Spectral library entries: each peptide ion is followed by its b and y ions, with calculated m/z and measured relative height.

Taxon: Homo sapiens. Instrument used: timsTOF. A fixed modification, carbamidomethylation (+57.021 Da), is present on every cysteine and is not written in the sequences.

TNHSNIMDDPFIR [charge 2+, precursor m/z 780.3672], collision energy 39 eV
353.157	57	b3
435.271	41	y3
440.189	30	b4
532.324	100	y4
647.351	23	y5
667.316	9	b6
762.378	14	y6
798.356	14	b7
893.419	19	y7
913.383	27	b8
1006.503	19	y8
1028.410	16	b9
1120.546	20	y9
1207.578	58	y10
1344.636	40	y11

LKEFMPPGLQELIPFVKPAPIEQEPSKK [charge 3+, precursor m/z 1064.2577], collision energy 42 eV
371.229	54	b3
518.297	56	b4
612.335	100	y11²⁺
649.338	45	b5
692.371	77	b12²⁺
716.394	83	y6
746.391	32	b6
843.443	27	b7
1033.081	52	b18²⁺
1055.573	32	y9
1223.191	38	y22²⁺
1223.663	23	y11
1271.718	54	y23²⁺
1337.238	41	y24²⁺
1475.293	52	y26²⁺

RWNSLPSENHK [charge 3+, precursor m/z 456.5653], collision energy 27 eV
343.188	27	b2
457.231	39	b3
527.257	28	y4
544.263	67	b4
606.294	5	y10²⁺
614.289	36	y5
657.347	16	b5
711.342	100	y6

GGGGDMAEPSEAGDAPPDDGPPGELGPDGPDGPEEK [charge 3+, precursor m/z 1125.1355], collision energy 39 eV
475.161	26	b6
502.251	22	y4
520.730	49	y10²⁺
546.198	46	b7
549.241	26	y11²⁺
559.272	28	y5
605.783	34	y12²⁺
674.299	13	y6
675.240	100	b8
747.341	16	y15²⁺
771.352	16	y7
772.293	25	b9
795.868	21	y16²⁺
824.378	20	y17²⁺
828.373	17	y8
859.325	31	b10
881.892	30	y18²⁺
987.932	28	y20²⁺
988.368	16	b11
1036.458	55	y21²⁺
1040.453	18	y10
1059.405	25	b12
1071.977	21	y22²⁺
1097.475	44	y11
1116.426	8	b13
1129.490	52	y23²⁺
1158.001	22	y24²⁺
1193.520	32	y25²⁺
1210.559	23	y12
1231.453	23	b14
1302.490	31	b15
1350.083	52	y28²⁺
1399.543	15	b16
1414.604	18	y29²⁺
1611.623	19	b18

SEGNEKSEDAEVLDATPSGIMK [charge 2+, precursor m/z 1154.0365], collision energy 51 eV
278.153	72	y2
632.344	100	y6
645.284	66	b6
733.391	82	y7
804.428	45	y8
861.358	58	b8
919.455	95	y9
1032.539	83	y10

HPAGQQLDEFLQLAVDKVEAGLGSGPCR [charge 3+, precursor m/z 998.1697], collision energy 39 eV
633.277	100	y6
803.383	46	y8
847.406	69	b8
874.420	48	y9
1095.563	99	b20²⁺
1102.531	52	y11

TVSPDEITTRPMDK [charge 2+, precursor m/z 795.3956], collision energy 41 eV
288.155	100	b3
490.233	54	y4
747.382	27	y6
848.429	22	y7
1205.583	16	y10
1302.636	27	y11
1389.668	31	y12